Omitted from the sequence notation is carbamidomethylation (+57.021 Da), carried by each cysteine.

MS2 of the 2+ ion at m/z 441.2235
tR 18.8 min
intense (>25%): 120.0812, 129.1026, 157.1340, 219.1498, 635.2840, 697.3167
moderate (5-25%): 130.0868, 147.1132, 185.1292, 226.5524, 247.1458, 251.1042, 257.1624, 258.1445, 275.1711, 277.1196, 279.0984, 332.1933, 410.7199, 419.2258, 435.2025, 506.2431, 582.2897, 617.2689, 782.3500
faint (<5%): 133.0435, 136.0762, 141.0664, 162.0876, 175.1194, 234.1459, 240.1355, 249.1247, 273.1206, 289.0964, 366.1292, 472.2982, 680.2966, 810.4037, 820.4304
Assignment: AIDYSGQK
Probability: 0.99
Modifications: none | Precursor mass error: +3.9 ppm | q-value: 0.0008 | Organism: Fervidobacterium pennivorans | Order not fixed by the main ion series: none
Peaks accounted for: 129.1026 (y1-H2O), 130.0868 (y1-NH3), 136.0762 (immonium Y), 147.1132 (y1), 157.1340 (a2), 185.1292 (b2), 251.1042 (YS internal), 257.1624 (y2-H2O), 258.1445 (y2-NH3), 273.1206 (SGQ internal), 275.1711 (y2), 279.0984 (DY internal), 332.1933 (y3), 366.1292 (DYS internal), 419.2258 (y4), 582.2897 (y5), 680.2966 (y6-NH3), 697.3167 (y6), 810.4037 (y7)

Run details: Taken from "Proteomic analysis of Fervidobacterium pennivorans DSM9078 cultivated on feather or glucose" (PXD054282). Sample organism: Fervidobacterium pennivorans DSM 9078. Experimental condition: strain: DSM 9078; genome: CP003260. The protease used was trypsin. The measurements were made on Orbitrap Exploris 480.